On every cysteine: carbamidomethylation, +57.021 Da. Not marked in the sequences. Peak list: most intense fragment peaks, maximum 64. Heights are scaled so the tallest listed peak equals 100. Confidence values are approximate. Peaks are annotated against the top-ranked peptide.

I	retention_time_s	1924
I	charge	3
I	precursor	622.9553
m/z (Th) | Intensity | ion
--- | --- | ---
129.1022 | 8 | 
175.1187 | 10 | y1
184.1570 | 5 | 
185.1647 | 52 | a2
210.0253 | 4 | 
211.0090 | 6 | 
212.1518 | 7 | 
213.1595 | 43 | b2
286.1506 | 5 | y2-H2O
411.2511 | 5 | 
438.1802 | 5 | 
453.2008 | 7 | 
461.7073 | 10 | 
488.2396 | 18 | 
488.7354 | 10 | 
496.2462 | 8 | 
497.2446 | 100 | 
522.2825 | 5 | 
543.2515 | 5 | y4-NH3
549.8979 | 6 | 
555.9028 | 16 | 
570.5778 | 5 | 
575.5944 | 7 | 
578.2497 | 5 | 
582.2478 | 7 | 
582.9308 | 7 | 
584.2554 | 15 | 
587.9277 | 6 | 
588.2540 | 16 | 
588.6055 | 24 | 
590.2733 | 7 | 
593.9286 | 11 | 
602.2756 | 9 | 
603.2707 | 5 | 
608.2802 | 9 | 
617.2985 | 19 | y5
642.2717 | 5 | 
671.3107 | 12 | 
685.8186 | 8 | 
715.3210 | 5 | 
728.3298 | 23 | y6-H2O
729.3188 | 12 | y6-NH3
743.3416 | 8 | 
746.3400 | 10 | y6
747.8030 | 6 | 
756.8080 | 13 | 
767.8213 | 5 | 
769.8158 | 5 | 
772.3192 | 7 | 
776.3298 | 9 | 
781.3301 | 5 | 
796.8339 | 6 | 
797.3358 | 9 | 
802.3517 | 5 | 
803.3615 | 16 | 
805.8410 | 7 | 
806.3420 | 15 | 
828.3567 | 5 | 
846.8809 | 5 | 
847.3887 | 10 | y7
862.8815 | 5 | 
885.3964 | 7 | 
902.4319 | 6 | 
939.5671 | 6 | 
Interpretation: VLVNDAQKVTEGQQER + an iron(III) ion in place of three protons (+52.911 Da) (site open)
Estimated confidence: 40%
Lower-ranked matches: none

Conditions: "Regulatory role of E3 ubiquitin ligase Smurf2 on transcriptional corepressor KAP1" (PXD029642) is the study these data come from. Derived from Homo sapiens. The sample: strain: HEK293T; material: cells; genotype: FLAG-KAP1 overexpression. Digestion enzyme: trypsin. Measured on Q Exactive (HCD).